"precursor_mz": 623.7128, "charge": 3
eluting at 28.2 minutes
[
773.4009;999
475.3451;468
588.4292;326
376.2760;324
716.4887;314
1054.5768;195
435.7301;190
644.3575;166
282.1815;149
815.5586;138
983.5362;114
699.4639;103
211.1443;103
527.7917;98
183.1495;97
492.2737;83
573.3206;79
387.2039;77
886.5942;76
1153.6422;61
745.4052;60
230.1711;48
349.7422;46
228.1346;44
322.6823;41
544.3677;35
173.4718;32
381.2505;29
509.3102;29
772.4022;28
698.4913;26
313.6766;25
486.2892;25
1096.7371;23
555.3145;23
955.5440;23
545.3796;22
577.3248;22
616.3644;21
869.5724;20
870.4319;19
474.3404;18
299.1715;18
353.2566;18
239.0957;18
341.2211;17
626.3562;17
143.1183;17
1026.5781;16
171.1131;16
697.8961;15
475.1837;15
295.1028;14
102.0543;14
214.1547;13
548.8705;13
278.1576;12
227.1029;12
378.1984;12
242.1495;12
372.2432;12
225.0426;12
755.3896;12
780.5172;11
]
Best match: [TMT6plex]-AANSAEPLAVQLVK[TMT6plex] [near certain]
Mods: a TMT 6/10/11-plex tag on the N-terminus and a TMT 6/10/11-plex tag on K14 | Elemental formula: C78[13C]8H147N19[15N]2O24 | Calculated monoisotopic mass: 1868.1137 Da | Explained intensity: 82% | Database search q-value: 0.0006 | From protein: Uncharacterized protein (CHLRE_09g392319v5, A8J064) | Residues: 220-233 | Specificity: one end was not made by the enzyme | Order not fixed by the main ion series: A1-A2, P7-L8
Interpreted peaks: 376.2760 = y1 | 475.3451 = y2 | 588.4292 = y3 | 716.4887 = y4 | 815.5586 = y5 | 886.5942 = y6 | 1096.7371 = y8 | 548.8705 = y8++ | 372.2432 = b2 | 486.2892 = b3 | 573.3206 = b4 | 644.3575 = b5 | 773.4009 = b6 | 983.5362 = b8 | 1054.5768 = b9 | 1153.6422 = b10 | 699.4639 = y4-NH3 | 869.5724 = y6-NH3 | 555.3145 = b4-H2O | 755.3896 = b6-H2O | 616.3644 = a5 | 745.4052 = a6 | 955.5440 = a8 | 1026.5781 = a9 | 143.1183 = int. AV-CO | 171.1131 = int. AV | 183.1495 = int. PL-CO | 211.1443 = int. PL | 214.1547 = int. QL-CO | 227.1029 = int. EP | 228.1346 = int. VQ | 242.1495 = int. QL | 282.1815 = int. PLA | 299.1715 = int. AVQ | 341.2211 = int. VQL | 381.2505 = int. PLAV | 509.3102 = int. PLAVQ | 102.0543 = immonium E | 230.1711 = intact tag

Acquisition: Source organism: Chlamydomonas reinhardtii. Experimental condition: material: extracellular vesicles from culture medium. Cleaved with trypsin. Acquisition: HCD on Orbitrap Fusion.